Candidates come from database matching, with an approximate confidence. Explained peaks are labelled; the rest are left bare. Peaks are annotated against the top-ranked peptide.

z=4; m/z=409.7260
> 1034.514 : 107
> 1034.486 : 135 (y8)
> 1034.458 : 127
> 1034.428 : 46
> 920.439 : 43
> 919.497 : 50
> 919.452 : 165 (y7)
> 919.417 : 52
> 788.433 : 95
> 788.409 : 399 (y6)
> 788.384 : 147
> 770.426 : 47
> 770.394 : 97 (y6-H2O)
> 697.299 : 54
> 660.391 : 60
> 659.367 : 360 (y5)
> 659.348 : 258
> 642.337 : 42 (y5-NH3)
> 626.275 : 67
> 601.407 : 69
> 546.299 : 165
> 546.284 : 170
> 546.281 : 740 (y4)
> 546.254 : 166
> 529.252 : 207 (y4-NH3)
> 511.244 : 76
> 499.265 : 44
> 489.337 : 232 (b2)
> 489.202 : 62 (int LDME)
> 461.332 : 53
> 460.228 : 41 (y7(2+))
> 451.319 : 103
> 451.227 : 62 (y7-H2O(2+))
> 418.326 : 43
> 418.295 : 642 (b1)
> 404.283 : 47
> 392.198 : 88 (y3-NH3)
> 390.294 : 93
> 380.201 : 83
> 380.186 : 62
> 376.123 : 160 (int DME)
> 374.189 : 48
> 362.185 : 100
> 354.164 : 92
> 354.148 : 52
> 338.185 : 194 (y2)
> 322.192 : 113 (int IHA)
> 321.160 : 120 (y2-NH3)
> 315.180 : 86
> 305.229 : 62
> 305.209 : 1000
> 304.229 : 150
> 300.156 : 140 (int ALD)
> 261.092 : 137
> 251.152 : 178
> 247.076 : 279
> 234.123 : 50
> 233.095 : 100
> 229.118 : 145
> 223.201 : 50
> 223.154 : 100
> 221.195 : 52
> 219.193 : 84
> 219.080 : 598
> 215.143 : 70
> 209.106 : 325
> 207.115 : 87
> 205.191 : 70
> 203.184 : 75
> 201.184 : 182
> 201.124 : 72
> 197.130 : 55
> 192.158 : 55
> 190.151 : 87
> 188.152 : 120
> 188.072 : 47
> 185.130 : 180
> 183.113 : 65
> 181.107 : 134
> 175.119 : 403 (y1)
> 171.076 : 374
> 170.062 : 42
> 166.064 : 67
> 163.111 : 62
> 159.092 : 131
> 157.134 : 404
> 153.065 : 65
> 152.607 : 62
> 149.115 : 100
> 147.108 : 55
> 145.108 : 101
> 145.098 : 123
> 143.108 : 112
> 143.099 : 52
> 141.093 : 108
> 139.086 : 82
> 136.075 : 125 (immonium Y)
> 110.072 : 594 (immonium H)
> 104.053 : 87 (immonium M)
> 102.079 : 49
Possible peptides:
1. (itraq8)-LALDMEIHAYR | 0.99
Chemical formula: C66[13C]7H118N19[15N]O20S
Monoisotopic mass: 1634.8757 Da
Error: -0.5 ppm
Explained intensity: 36%
Backbone bonds with an ion: 9 of 10
Source protein: Lamin A/C (LMNA, A0ABI7X951)
Protein positions: 367-377
Protein's organism: Felis catus
Measured neutral mass: 1634.875 Da

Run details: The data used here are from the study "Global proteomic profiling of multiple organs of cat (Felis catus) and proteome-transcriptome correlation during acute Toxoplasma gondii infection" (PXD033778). organism=Felis catus. Recorded for this sample: time: 7 days post-infection. Proteolytic enzyme: trypsin. Instrument of acquisition: TripleTOF 5600.